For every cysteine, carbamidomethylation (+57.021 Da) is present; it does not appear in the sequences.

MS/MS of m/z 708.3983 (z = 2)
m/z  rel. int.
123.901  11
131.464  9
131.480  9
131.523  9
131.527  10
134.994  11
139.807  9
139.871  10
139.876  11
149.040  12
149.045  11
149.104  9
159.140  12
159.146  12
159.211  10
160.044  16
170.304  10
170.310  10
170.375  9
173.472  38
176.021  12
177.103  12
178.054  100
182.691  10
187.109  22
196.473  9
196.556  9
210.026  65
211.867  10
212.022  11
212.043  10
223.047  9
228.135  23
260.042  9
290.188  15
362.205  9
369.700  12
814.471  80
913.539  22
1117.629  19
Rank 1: GLGAGFVPEILNTK - 90%
PTMs: none; Formula: C65H106N16O19; Bond coverage: 5 of 13; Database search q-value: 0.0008; Peptide ends: one end was not made by the enzyme
Marked peaks: y7 (814.471) | b3 (228.135) | y8 (913.539) | y10 (1117.629) | y3 (362.205)

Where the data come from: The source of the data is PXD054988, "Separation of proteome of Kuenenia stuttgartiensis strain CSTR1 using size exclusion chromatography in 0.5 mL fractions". Sample origin: Candidatus Kuenenia stuttgartensis. Sample details: run type: fraction series; strain: CSTR1; material: cell extract; extract: size exclusion fraction F17 (0.5 mL); fraction: F17. Proteolysis: trypsin. The fragmentation method was HCD, and the measurements were made on Orbitrap Fusion.